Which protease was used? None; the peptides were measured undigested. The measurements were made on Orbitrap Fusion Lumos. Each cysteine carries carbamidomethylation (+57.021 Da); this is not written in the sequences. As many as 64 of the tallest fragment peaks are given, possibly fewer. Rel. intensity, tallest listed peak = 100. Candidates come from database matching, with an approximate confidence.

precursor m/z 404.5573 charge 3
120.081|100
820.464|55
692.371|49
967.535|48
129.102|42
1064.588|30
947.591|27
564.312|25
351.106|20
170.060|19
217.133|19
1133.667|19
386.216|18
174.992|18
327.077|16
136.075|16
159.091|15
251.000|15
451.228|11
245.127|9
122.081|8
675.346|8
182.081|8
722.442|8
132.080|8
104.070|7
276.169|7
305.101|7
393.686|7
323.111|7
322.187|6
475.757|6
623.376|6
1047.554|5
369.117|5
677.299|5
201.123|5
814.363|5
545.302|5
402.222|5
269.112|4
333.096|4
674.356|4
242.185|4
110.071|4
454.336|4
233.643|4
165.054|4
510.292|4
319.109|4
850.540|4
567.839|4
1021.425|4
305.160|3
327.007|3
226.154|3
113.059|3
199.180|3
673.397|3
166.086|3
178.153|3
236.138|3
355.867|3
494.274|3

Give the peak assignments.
[(166.086, "y1 +F"), (322.187, "y2 +R"), (451.228, "y3 +E"), (564.312, "y4 +L"), (692.371, "y5 +Q"), (820.464, "y6 +K"), (967.535, "y7 +F"), (1064.588, "y8 +P"), (245.127, "b2 +FP"), (305.160, "y2-NH3"), (674.356, "y5-H2O"), (675.346, "y5-NH3"), (402.222, "y6-NH3++"), (475.757, "y7-NH3++"), (1047.554, "y8-NH3"), (217.133, "a2"), (276.169, "internal-FK"), (120.081, "F immonium")]

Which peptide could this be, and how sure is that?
{"FPFKQLERF": "confident, 99%"}